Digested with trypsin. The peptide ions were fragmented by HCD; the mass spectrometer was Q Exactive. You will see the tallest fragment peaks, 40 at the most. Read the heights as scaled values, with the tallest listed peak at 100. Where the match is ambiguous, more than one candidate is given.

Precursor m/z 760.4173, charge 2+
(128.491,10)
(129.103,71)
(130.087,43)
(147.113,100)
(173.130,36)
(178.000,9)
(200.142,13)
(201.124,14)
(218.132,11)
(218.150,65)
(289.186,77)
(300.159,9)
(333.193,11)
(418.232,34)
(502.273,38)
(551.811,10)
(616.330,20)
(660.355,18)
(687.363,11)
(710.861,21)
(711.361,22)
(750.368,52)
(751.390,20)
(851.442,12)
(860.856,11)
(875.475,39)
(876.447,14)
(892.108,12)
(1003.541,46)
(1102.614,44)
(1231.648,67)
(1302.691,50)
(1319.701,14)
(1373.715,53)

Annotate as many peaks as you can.
129.103 -> y1-H2O, 130.087 -> y1-NH3, 147.113 -> y1, 173.130 -> a2, 200.142 -> y2-H2O, 201.124 -> b2, 218.150 -> y2, 289.186 -> y3, 300.159 -> internal AVE, 418.232 -> y4, 502.273 -> b9²⁺, 551.811 -> b10²⁺, 616.330 -> b11²⁺, 660.355 -> y12²⁺, 687.363 -> b13²⁺, 875.475 -> b7, 1003.541 -> b9, 1102.614 -> b10, 1231.648 -> b11, 1302.691 -> b12, 1319.701 -> y12, 1373.715 -> b13

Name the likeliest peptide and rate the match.
TVQYRVQGAVEAAK, probability 99%

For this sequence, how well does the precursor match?
The error is +3.0 ppm relative to the theoretical m/z of 760.4150.

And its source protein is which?
Carboxypeptidase Q (Cpq, Q9WVJ3), residues 181 to 194.